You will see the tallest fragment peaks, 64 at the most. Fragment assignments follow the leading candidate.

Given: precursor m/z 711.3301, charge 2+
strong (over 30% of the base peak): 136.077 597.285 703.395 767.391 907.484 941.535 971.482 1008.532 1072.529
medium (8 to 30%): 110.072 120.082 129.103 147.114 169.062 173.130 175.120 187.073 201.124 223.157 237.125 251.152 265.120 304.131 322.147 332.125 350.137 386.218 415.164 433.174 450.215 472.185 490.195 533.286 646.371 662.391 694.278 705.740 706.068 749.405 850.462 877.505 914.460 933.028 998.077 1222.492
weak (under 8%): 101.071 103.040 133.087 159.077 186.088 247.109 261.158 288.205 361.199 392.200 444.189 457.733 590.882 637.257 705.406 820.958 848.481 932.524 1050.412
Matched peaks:
y1	175.120
y3	450.215
y4	597.285
y6	767.391
y7	914.460
y7²⁺	457.733
y8	971.482
y9	1072.529
b2	187.073
b3	350.137
y3-CH4SO	386.218
y4-CH4SO	533.286
y5-CH4SO	646.371
y6-CH4SO	703.395
y7-CH4SO	850.462
y8-CH4SO	907.484
y9-CH4SO	1008.532
b2-H2O	169.062
b3-H2O	332.125
b4-H2O	433.174
b5-H2O	490.195
a2	159.077
int(YT-CO)	237.125
int(YT-H2O)	247.109
int(YT)	265.120
imm Q	101.071
imm F	120.082
imm Y	136.077
Peptide matches: {"EGYTGFGLFQM(ox)R": "high"}
Modified residues: oxidation on M11
Chemical formula: C64H92N16O19S
Monoisotopic mass: 1420.6445 Da
Precursor mass error: +0.8 ppm
Share of listed intensity explained: 62%
Backbone bonds with an ion: 8 of 11
Taxon: Homo sapiens
Precursor neutral mass: 1420.646 Da
Order not shown by the fragments: E1-G2, G7-L8, Q10-M11

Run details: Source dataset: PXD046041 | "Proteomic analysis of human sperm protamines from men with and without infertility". The biological source of the sample is Homo sapiens. The study assesses protamine isoforms and post-translational modifications in human sperm to find how they differ in infertile men with reduced sperm motility or low sperm count. Sperm from fertile normozoospermic men, infertile asthenozoospermic men and infertile oligoasthenoteratozoospermic men were analysed by top-down and bottom-up LC-MS. These bottom-up runs digest gel-isolated protamine bands with trypsin, chymotrypsin or elastase. Sample details: material: sperm; extract: acid-extracted protamines, gel bands of protamine 1 and 2. Proteolysis: trypsin. The mass spectrometer was Orbitrap Fusion Lumos.